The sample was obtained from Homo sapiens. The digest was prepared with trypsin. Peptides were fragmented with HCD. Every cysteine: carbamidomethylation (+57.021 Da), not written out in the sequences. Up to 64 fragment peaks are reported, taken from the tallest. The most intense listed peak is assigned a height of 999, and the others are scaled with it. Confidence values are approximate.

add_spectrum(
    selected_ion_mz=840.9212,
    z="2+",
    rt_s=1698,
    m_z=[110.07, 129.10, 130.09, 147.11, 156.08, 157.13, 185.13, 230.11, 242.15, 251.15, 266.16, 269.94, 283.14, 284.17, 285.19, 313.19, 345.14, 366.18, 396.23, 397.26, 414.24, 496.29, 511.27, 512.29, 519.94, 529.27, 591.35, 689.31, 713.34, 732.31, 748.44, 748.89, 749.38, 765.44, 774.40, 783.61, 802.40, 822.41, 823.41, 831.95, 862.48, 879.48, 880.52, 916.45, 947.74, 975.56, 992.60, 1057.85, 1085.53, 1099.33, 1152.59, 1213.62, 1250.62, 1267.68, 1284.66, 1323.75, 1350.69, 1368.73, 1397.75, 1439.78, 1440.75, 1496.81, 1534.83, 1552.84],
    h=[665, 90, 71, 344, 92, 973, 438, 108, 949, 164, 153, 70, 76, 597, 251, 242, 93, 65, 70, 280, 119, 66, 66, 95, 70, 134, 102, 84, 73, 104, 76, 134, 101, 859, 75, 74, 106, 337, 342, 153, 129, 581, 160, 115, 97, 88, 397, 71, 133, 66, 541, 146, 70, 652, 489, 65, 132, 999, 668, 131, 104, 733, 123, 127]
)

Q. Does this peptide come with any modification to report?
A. Negative.

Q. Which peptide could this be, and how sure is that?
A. ALGATDCLNPRDLHK - 0.90

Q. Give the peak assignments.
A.
H immonium: 110.07
y1-H2O: 129.10
y1-NH3: 130.09
y1: 147.11
a2: 157.13
b2: 185.13
int. GAT: 230.11
b3: 242.15
int. LH: 251.15
y2-H2O: 266.16
y2: 284.17
a4: 285.19
b4: 313.19
int. GATD: 345.14
int. DLH: 366.18
b5-H2O: 396.23
y3: 397.26
y4: 512.29
b6: 529.27
y6: 765.44
y7: 879.48
y9: 1152.59

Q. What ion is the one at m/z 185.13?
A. Assignment for m/z 185.13: b2, i.e. the first 2 residues (AL), charge 1+.